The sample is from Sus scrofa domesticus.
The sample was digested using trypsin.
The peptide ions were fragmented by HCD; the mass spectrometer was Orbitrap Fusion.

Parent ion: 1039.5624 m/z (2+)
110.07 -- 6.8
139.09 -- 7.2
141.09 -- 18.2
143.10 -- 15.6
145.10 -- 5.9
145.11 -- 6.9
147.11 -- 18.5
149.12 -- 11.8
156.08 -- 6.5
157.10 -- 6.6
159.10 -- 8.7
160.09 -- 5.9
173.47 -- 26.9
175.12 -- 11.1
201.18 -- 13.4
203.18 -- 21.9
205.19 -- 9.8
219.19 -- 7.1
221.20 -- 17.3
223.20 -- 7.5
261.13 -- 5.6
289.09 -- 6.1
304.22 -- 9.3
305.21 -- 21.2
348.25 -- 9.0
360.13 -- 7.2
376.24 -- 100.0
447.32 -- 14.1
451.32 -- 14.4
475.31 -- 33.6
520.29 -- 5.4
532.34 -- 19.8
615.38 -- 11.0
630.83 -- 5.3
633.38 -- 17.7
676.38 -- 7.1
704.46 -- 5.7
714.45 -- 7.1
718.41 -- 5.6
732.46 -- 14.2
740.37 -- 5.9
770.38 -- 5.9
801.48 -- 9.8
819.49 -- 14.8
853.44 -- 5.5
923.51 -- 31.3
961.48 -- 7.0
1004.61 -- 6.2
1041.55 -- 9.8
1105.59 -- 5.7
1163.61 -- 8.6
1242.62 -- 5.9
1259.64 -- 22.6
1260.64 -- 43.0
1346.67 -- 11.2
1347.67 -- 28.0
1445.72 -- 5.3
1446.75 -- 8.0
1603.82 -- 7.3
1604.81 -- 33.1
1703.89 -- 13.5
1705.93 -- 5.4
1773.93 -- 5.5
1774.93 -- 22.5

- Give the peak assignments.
  y1+ +R (175.12); y4+ +IMT (520.29); y6+ +GV (676.38); y12+ (1259.64); y13+ +S (1346.67); y14+ +V (1445.72); y16+ +GT (1603.82); b1+ +(itraq8)-A (376.24); b2+ +V (475.31); b3+ +G (532.34); b4+ +T (633.38); b5+ +V (732.46); b6+ +S (819.49); y9-NH3+ (961.48); y12-NH3+ (1242.62); b4-H2O+ (615.38); b5-H2O+ (714.45); b6-H2O+ (801.48); a1+ (348.25); a2+ (447.32); a5+ (704.46)

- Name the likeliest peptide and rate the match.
  (itraq8)-AVGTVSPPSQSSGVIMTR, near certain, 99%

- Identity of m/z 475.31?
  The peak at m/z 475.31 is assigned to b2+, which represents the first 2 residues (AV), charge 1+.

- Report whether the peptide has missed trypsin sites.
  No site was missed.

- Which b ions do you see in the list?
  b1, b2, b3, b4, b5 and b6.